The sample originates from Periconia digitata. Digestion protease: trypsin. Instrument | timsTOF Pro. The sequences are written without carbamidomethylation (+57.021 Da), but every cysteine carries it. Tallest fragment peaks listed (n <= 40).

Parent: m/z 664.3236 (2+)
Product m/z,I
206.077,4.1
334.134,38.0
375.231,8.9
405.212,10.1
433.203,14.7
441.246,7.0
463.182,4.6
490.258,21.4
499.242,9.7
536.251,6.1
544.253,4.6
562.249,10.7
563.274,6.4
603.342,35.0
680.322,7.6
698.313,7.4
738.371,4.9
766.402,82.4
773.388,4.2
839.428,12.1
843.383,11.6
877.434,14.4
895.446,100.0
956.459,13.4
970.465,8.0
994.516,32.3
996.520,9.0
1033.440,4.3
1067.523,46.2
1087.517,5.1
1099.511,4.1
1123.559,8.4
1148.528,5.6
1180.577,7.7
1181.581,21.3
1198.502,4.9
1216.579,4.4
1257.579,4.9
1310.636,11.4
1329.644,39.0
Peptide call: FGEVEYLDISR (almost certain)
Formula: C60H90N14O20; Monoisotopic mass: 1326.6456 Da; Precursor error: -9.7 ppm; Share of listed intensity explained: 59%; Cleavages seen: 8 of 10; Protein match: Uncharacterized protein (PDIGIT_LOCUS8828, A0A9W4UK71); Protein positions: 420-430; Neutral mass: 1326.633 Da; Order taken from the database: I9-R11
Annotated peaks: b3 at 334.134, y3 at 375.231, a4 at 405.212, b4 at 433.203, y4 at 490.258, b5 at 562.249, y5 at 603.342, y6 at 766.402, y7-H2O at 877.434, y7 at 895.446, y8 at 994.516, y9 at 1123.559, y10 at 1180.577